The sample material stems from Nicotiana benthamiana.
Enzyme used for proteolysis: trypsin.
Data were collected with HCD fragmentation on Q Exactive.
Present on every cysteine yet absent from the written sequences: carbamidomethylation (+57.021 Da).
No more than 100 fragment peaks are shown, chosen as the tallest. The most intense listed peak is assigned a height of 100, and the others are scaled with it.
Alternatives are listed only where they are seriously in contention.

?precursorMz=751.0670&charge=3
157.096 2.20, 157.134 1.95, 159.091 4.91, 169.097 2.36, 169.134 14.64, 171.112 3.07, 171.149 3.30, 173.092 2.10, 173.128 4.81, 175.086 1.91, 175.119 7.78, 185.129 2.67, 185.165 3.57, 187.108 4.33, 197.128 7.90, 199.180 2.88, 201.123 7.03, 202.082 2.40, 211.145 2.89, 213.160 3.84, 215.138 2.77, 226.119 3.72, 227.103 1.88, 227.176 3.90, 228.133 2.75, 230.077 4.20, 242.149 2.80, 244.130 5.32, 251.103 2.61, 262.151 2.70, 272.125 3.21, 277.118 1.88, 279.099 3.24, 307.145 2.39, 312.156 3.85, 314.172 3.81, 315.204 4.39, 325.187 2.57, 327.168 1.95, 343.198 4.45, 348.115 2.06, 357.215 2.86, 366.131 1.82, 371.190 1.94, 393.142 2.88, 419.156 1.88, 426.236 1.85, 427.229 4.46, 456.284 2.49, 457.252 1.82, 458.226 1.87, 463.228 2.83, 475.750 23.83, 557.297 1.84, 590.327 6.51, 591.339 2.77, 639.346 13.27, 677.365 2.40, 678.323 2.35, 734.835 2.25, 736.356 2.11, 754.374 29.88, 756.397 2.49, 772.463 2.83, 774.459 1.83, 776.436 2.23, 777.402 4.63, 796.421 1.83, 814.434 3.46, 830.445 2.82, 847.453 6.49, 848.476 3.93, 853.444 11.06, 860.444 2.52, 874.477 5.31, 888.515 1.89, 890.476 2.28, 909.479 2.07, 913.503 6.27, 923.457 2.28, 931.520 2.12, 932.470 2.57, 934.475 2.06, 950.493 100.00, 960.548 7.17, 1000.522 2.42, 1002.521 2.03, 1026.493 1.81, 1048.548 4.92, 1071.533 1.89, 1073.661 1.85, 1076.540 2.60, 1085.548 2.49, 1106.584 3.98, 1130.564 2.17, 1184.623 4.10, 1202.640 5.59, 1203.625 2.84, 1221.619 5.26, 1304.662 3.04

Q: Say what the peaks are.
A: 157.10: GV internal, 169.10: b2-18, 169.13: VP-28 internal, 173.13: LS-28 internal, 175.12: y1, 185.17: VL-28 internal, 187.11: b2, 197.13: VP internal, 201.12: LS internal, 213.16: VL internal, 215.14: LT internal, 226.12: b3-18, 244.13: b3, 251.10: SY internal, 272.13: VDG internal, 312.16: PVD internal, 315.20: a4, 325.19: b4-18, 343.20: b4, 357.22: SGVL internal, 366.13: DSY internal, 371.19: VDGV internal, 427.23: y7^2+, 456.28: b5, 475.75: y8^2+, 639.35: y5, 736.36: y6-18, 754.37: y6, 853.44: y7, 913.50: b10-18, 931.52: b10, 950.49: y8, 1106.58: y10, 1184.62: b13-18, 1202.64: b13, 1221.62: y11

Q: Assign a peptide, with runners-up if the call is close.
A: VSGVLSSSLTVDGVPVDSYLTR
Match probability: 99%